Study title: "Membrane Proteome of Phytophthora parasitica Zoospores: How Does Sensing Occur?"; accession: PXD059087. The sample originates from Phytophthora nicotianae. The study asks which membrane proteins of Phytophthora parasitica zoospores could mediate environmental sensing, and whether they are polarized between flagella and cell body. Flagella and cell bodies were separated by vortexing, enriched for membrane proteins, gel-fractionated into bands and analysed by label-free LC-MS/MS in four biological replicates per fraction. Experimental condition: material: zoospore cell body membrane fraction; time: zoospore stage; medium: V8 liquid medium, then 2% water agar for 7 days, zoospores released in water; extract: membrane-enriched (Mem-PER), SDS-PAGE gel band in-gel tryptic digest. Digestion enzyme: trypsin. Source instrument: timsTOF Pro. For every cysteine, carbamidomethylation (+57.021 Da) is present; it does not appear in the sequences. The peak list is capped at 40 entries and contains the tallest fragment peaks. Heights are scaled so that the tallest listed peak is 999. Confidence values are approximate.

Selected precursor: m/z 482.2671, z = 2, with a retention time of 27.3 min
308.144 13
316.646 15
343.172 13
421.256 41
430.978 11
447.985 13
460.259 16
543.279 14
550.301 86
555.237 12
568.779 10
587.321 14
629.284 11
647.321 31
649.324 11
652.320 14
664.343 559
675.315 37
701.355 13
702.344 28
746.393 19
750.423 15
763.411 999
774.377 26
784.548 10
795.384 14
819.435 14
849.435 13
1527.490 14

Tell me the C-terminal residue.
It is arginine (R).

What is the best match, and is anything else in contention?
* SIVNEVFR (prob. 0.99)

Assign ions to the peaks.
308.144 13 ?
316.646 15 ?
343.172 13 ?
421.256 41 y3
430.978 11 ?
447.985 13 ?
460.259 16 ?
543.279 14 b5
550.301 86 y4
555.237 12 ?
568.779 10 ?
587.321 14 ?
629.284 11 ?
647.321 31 y5-NH3
649.324 11 ?
652.320 14 ?
664.343 559 y5
675.315 37 ?
701.355 13 ?
702.344 28 ?
746.393 19 ?
750.423 15 ?
763.411 999 y6
774.377 26 ?
784.548 10 ?
795.384 14 ?
819.435 14 ?
849.435 13 ?
1527.490 14 ?

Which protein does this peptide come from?
Chloride channel protein (L914_20857, W2M7Q6), residues 349 to 356 (not unique: other genes encoding it, 1).

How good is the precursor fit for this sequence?
A theoretical m/z of 482.2665 puts the error at +1.2 ppm.

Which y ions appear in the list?
y3, y4, y5 and y6.

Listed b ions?
b5.